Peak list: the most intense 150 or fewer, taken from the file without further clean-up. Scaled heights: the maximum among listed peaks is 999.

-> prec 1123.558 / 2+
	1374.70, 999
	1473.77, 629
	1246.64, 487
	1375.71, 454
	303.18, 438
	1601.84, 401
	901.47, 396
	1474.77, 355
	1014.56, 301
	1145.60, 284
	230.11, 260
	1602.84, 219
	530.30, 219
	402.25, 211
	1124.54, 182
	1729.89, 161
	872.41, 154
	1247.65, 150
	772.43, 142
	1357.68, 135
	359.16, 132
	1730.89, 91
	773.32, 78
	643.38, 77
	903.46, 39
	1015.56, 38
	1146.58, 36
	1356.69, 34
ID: TQESAQQVQTMIEELQVGAR
Confidence: high, 99%
Mods: none; Chemical formula: C92H156N28O35S; Bonds covered: 15 of 19; Organism: Pseudomonas putida; Order not fixed by the main ion series: T1-Q2, S4-A5, G18-R20
Fragment annotation: b2+ 230.11; y3+ 303.18; b3+ 359.16; y4+ 402.25; y5+ 530.30; y6+ 643.38; y7+ 772.43; b8+ 872.41; y8+ 901.47; y9+ 1014.56; y9+ iso1 1015.56; y10+ 1145.60; y11+ 1246.64; y11+ iso1 1247.65; y12-H2O+ 1356.69; y12-NH3+ 1357.68; y12+ 1374.70; y12+ iso1 1375.71; y13+ 1473.77; y13+ iso1 1474.77; y14+ 1601.84; y14+ iso1 1602.84; y15+ 1729.89; y15+ iso1 1730.89

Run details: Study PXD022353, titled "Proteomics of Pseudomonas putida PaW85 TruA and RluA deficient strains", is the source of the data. Species of origin: Pseudomonas putida KT2440. Recorded for this sample: strain: PaW85 (KT2440 isogenic); material: whole cells; genotype: wild type; medium: M9 glucose + casamino acids; time: mid-log phase. Digestion enzyme: trypsin. Which instrument? LTQ Orbitrap XL.